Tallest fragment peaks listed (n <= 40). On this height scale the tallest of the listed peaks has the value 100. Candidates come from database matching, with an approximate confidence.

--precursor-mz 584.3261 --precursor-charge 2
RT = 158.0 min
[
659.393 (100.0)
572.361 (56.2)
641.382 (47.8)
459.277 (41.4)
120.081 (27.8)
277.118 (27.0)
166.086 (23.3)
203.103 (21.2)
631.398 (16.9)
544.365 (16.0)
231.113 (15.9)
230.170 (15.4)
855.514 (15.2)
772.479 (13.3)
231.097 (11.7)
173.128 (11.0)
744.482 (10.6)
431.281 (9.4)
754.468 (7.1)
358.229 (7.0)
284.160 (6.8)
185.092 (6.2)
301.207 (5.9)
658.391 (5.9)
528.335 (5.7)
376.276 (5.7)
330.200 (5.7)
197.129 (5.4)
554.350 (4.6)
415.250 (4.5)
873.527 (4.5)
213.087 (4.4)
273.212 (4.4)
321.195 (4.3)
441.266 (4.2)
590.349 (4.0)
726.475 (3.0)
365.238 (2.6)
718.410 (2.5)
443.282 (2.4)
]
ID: (+229.16)-AGTLSITEF
Confidence: 0.99
Modified residues: a TMT 6/10/11-plex tag on the N-terminus
Theoretical neutral mass: 1166.6386 Da
Mass error: -0.8 ppm
From protein: Plectin (PLEC, Q15149)
Taxon: Homo sapiens
Observed mass: 1166.638 Da
Order not fixed by the main ion series: none
Ions assigned:
immonium F: 120.081
y1: 166.086
internal-TE-28: 203.103
internal-TE-18: 213.087
intact tag: 230.170
internal-TE: 231.097
a1: 273.212
y2-18: 277.118
b1: 301.207
b2: 358.229
a3: 431.281
b3-18: 441.266
b3: 459.277
a4: 544.365
b4-18: 554.350
b4: 572.361
a5: 631.398
b5-18: 641.382
b5: 659.393
a6: 744.482
b6-18: 754.468
b6: 772.479
b7-18: 855.514
b7: 873.527

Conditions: Organism(s): Homo sapiens. Sample details: material: lung tissue; clinical group: never-smoker lung adenocarcinoma without EGFR or ALK alteration; extract: tryptic peptides, high-pH reversed-phase fraction, global proteome; fraction: 12. Enzymatic digestion was performed using trypsin. The instrument was Q Exactive, and the fragmentation method was HCD.